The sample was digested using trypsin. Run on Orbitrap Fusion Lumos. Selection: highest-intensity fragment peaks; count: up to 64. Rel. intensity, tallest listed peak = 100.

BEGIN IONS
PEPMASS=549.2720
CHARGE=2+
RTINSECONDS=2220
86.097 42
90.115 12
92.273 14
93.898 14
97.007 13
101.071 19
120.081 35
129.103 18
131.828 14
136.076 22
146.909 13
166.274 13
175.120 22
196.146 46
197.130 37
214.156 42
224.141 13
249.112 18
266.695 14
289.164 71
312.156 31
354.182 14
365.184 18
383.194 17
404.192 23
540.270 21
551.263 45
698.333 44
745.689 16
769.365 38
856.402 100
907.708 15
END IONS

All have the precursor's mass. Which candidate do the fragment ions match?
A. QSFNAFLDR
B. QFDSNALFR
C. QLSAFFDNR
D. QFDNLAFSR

QLSAFFDNR, labeled C.

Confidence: 99%
Matched peaks: 175.12: y1 | 289.16: y2 | 404.19: y3 | 551.26: y4 | 698.33: y5 | 769.37: y6 | 856.40: y7 | 224.14: b2-H2O | 312.16: b3-NH3 | 383.19: b4-NH3 | 101.07: a1 | 214.16: a2 | 540.27: precursor-H2O^2+ | 86.10: imm(L/I) | 120.08: imm(F)